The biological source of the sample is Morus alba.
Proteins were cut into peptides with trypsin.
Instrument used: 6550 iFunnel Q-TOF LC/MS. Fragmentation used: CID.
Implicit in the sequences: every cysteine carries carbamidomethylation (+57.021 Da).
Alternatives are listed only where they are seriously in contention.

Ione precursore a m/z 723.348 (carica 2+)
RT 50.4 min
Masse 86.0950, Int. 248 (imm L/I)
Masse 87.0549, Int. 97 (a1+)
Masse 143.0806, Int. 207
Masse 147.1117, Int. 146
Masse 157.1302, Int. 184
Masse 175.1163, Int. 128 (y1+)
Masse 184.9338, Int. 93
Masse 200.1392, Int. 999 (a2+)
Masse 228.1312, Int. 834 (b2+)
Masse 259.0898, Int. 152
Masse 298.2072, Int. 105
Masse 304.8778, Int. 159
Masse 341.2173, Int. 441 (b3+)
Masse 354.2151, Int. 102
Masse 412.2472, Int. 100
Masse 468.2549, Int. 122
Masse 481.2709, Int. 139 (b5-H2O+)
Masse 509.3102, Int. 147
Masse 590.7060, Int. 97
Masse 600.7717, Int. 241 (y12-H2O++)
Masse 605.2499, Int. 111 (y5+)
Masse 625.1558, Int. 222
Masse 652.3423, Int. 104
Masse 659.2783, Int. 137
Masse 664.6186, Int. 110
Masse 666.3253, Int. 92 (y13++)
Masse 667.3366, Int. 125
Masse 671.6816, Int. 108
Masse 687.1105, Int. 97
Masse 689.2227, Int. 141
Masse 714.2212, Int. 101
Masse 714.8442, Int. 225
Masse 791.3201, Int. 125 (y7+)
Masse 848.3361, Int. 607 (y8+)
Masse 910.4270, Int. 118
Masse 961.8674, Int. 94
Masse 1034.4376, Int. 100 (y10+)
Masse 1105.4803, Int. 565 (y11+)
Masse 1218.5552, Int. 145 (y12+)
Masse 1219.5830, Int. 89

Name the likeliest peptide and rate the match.
NILASVGADADEDR, confident, 99%

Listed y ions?
y1, y5, y7, y8, y10, y11, y12 and y13.